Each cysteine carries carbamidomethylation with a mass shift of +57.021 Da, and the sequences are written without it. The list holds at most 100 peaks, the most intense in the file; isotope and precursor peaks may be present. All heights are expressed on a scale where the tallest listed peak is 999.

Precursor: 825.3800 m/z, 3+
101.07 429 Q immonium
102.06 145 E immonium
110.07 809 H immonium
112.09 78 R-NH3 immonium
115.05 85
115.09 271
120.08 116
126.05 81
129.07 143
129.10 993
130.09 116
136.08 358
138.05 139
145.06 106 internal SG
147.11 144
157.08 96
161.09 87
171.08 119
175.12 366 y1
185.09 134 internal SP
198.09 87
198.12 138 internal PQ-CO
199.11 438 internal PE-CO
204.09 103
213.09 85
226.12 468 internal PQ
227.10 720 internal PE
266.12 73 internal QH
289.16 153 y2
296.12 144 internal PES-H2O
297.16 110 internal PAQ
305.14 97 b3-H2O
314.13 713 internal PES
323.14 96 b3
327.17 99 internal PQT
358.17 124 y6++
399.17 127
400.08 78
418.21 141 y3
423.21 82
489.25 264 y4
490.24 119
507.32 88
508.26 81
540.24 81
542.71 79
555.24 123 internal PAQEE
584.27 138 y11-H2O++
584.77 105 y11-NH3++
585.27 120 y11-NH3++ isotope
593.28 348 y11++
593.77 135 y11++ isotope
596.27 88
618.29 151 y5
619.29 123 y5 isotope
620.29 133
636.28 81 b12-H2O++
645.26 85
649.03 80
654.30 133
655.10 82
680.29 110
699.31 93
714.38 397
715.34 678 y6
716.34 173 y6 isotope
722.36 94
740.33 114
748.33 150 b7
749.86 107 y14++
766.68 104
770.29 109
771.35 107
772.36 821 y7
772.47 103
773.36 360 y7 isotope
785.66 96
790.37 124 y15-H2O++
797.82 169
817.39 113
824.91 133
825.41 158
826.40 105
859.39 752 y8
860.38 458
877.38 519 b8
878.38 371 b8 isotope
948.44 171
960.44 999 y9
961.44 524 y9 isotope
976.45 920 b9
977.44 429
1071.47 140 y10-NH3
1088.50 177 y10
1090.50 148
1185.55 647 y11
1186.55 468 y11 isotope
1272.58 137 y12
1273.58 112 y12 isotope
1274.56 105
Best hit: GQHPAQEEVPESPQTSGPEAENR
Probability: 99%
Mods: none | Elemental formula: C101H156N32O41 | Precursor error: +3.1 ppm | Matched intensity: 67% | Bond coverage: 16 of 22 | Taxon: Homo sapiens | Precursor neutral mass: 2473.118 Da

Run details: Source species: Homo sapiens. The sample: material: peripheral blood mononuclear cells; treatment: untreated control; extract: cytoplasmic proteins; method: LC-MS/MS, Q Exactive. Fragmentation was done with HCD.